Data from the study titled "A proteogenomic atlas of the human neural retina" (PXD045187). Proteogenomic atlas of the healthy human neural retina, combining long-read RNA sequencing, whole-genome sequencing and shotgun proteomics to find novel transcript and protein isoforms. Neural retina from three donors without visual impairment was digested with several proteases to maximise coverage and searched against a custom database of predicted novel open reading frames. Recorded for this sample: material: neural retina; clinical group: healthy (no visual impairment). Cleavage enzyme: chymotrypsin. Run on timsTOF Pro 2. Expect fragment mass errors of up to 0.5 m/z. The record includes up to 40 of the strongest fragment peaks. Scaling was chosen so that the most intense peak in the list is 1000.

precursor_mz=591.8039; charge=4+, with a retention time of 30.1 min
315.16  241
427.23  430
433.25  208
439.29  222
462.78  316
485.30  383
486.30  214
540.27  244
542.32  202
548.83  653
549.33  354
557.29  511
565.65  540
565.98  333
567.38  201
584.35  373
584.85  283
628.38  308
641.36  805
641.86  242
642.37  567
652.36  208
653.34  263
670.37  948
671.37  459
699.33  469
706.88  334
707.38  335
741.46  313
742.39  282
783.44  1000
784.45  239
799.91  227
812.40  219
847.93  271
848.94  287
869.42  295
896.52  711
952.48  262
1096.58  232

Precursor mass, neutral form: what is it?
Neutral mass = 4 × (m/z − 1.00728) = 2363.186 Da.

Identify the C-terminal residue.
Histidine, written H.

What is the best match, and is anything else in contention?
* ANKQDLPNAMNAAEITDKLGLH (0.99)

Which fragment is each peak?
439.29 y4+, 567.38 y5+ +K, 783.44 y7+ +TD, 896.52 y8+ +I, 1096.58 y10+ +AE, 548.83 y10++, 584.35 y11++ +A, 641.36 y12++ +N, 706.88 y13++ +M, 847.93 y16++ +PNA, 565.65 y16+++, 557.29 b5+, 952.48 b9+, 542.32 b10++ +M, 540.27 b5-NH3+, 652.36 b6-H2O+, 653.34 b6-NH3+, 670.37 b6+ or b13++, 784.45 y7+ isotope